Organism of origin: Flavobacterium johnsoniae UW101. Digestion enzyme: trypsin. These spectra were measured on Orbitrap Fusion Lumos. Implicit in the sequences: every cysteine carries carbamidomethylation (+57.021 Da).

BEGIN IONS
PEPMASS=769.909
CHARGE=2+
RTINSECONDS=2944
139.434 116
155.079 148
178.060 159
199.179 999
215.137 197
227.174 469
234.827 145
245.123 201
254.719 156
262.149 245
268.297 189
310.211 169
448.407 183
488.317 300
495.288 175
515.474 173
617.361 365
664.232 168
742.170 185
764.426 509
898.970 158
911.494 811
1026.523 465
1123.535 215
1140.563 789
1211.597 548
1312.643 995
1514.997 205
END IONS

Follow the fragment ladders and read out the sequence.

The precursor has m/z 769.909 and charge 2+, which gives a neutral mass of 1537.803 Da.

y-ion series, C-terminus onward, starting at 19.018 (water plus a proton):
y2 262.149: +243.131 = tentatively D + K, or R + S, order unknown
y4 488.317: +226.168 = a mass that would fit L/I + L/I
y5 617.361: +129.044 = E
y6 764.426: +147.065 = F
y7 911.494: +147.068 = F
y8 1026.523: +115.029 = D
y9 1140.563: +114.040 = N
y10 1211.597: +71.034 = A
y11 1312.643: +101.046 = T
Spacing between the final y ion and MH+: 226.17 = a mass that would fit L/I + L/I

What the steps support is [gap 226.17]TANDFFE[gap 226.168][gap 243.131]; they leave the rest open.

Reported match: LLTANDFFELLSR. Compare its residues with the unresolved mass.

The gap of 226.17 is LL, calculated 226.168.
The gap of 226.168 is LL, calculated 226.168.
The gap of 243.131 is SR, calculated 243.133.
Its calculated mass is 1537.814 Da, and the precursor gives 1537.803.

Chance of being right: 0.99
Peak identities:
199.179  a2
215.137  int. LT
227.174  b2
245.123  y2-NH3
262.149  y2
310.211  b3-H2O
488.317  y4
495.288  b5-H2O
617.361  y5
764.426  y6
911.494  y7
1026.523  y8
1123.535  y9-NH3
1140.563  y9
1211.597  y10
1312.643  y11